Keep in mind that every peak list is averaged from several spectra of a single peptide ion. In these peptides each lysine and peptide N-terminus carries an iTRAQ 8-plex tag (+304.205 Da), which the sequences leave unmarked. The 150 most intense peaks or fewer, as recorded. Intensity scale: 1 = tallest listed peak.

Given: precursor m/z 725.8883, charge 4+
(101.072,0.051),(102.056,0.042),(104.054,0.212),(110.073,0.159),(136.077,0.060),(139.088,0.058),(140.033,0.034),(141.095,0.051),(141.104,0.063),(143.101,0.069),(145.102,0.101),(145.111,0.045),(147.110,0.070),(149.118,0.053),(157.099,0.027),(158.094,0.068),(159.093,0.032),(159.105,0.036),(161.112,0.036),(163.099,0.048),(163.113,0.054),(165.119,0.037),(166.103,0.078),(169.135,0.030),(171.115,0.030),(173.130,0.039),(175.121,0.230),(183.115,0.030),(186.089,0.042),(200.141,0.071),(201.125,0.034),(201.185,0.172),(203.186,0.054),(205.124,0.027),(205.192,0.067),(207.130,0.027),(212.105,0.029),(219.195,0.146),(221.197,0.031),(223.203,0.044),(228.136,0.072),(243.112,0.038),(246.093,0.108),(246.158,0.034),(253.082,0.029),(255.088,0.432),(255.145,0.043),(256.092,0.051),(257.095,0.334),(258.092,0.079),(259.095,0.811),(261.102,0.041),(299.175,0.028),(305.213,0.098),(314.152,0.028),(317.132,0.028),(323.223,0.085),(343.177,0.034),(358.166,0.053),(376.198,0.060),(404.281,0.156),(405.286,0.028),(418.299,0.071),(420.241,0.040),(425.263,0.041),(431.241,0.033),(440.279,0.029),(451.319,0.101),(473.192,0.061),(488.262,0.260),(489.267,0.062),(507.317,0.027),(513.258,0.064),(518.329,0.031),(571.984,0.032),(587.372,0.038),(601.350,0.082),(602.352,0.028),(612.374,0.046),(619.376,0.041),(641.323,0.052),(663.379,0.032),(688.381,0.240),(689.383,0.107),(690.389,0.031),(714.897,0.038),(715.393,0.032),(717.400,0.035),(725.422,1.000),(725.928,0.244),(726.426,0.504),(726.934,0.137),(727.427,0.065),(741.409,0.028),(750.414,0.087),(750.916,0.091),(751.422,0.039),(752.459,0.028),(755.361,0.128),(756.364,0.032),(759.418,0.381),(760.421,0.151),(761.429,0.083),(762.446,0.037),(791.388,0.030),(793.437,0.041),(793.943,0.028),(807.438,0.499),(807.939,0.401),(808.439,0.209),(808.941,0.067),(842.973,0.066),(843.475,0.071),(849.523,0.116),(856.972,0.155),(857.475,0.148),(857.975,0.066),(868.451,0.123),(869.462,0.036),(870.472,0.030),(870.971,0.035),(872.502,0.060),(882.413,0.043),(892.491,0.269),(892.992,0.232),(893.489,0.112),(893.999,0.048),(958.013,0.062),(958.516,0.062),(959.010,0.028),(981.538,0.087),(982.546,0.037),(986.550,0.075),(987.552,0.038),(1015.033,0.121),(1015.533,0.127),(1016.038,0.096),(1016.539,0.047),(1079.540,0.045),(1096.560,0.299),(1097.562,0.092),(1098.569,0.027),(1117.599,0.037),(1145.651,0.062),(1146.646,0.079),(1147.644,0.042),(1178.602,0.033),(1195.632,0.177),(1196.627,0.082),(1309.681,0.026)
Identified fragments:
- y1 +R, 175.121
- y2 +A, 246.158
- y4 +AN, 431.241
- y5 +G, 488.262
- y6 +L, 601.350
- y7 +S, 688.381
- y8 +A, 759.418
- y9 +I, 872.502
- y10 +N, 986.550
- b1 +V, 404.281
- b2 +N, 518.329
- b3 +T, 619.376
- b7, 1146.646
- b11++, 714.897
- b12++ +A, 750.414
- b13++ +N, 807.438
- b14++ +V, 856.972
- b15++ +A, 892.491
- b16++ +M, 958.013
- b17++ +N, 1015.033
- y1-NH3, 158.094
- y3-NH3, 343.177
- y8-H2O, 741.409
- GGA internal, 186.089
- PGG internal, 212.105
- GAN internal, 243.112
- NIA internal, 299.175
- GAAN internal, 314.152
- AMN internal, 317.132
- imm(E), 102.056
- imm(M), 104.054
- tag ion, 305.213
- b1 M+1, 405.286
- y5 M+1, 489.267
- y6 M+1, 602.352
- y7 M+1, 689.383
- y7 M+2, 690.389
- b11++ M+1, 715.393
- b12++ M+1, 750.916
- b12++ M+2, 751.422
- y8 M+1, 760.421
- y8 M+2, 761.429
- b13++ M+1, 807.939
- b13++ M+2, 808.439
- b13++ M+3, 808.941
- b14++ M+1, 857.475
- b14++ M+2, 857.975
- b15++ M+1, 892.992
- b15++ M+2, 893.489
- b15++ M+3, 893.999
- b16++ M+1, 958.516
- b16++ M+2, 959.010
- y10 M+1, 987.552
- b17++ M+1, 1015.533
- b17++ M+2, 1016.038
- b17++ M+3, 1016.539
- b7 M+1, 1147.644
Match: VNTIEERPGGAANVAMNIASLGANAR - confident
Modified residues: only the fixed ones | Intensity explained: 41% | Backbone bonds with an ion: 18 of 25 | Source protein: Bifunctional protein HldE (hldE, P76658) | Order not fixed by the main ion series: I4-R7, P8-A11, A23-N24

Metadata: Origin (species): Escherichia coli. The spectra were recorded with HCD fragmentation.